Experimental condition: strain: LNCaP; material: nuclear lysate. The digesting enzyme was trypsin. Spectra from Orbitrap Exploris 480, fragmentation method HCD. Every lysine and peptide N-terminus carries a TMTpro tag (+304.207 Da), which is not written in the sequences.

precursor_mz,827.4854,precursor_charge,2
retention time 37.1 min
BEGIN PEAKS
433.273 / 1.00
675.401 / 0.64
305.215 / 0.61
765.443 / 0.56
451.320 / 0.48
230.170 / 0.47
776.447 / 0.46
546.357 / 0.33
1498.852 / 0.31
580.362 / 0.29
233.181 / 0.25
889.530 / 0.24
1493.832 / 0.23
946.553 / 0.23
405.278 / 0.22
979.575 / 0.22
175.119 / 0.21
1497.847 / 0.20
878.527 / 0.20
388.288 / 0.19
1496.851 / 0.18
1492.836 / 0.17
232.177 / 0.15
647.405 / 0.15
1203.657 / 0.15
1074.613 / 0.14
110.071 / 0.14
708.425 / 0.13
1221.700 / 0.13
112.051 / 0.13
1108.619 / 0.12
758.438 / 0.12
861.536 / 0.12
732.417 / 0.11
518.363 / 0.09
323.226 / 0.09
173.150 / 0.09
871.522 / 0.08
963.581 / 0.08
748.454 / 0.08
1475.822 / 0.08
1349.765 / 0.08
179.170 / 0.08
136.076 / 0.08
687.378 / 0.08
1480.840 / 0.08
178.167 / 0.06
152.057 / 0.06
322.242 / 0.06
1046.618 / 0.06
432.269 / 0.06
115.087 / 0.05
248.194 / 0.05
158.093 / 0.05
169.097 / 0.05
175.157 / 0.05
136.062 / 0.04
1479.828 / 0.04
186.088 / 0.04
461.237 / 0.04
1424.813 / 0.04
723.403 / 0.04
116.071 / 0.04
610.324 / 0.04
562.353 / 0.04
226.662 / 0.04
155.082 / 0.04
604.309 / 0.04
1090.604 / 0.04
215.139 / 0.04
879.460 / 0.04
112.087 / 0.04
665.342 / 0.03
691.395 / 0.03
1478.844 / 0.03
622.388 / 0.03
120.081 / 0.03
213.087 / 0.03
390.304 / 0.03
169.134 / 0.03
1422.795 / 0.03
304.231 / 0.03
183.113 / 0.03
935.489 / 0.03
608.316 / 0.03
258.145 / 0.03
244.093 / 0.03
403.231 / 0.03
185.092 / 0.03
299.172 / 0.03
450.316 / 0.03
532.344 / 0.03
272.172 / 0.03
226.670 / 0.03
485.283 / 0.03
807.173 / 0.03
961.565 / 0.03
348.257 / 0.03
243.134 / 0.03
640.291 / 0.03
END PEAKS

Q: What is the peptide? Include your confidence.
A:
1. QLETLGQEK (prob. 99%)

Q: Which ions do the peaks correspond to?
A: 451.320: y1; 580.362: y2; 708.425: y3; 765.443: y4; 878.527: y5; 979.575: y6; 1108.619: y7; 1221.700: y8; 433.273: b1; 546.357: b2; 675.401: b3; 776.447: b4; 889.530: b5; 946.553: b6; 1074.613: b7; 1203.657: b8; 562.353: y2-18; 691.395: y3-17; 961.565: y6-18; 1090.604: y7-18; 758.438: b4-18; 871.522: b5-18; 405.278: a1; 518.363: a2; 647.405: a3; 748.454: a4; 861.536: a5; 1046.618: a7; 158.093: internal GQ-28; 186.088: internal GQ; 215.139: internal TL; 243.134: internal LE; 299.172: internal LGQ; 305.215: cleaved tag

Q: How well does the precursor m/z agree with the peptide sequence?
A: Using the theoretical m/z of 827.4870, one obtains an error of -1.9 ppm.

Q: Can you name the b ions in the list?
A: b1, b2, b3, b4, b5, b6, b7 and b8.

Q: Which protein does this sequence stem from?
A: Keratin, type II cytoskeletal 8 (KRT8, P05787), residues 150 to 158.

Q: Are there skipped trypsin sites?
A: Missed cleavages: none.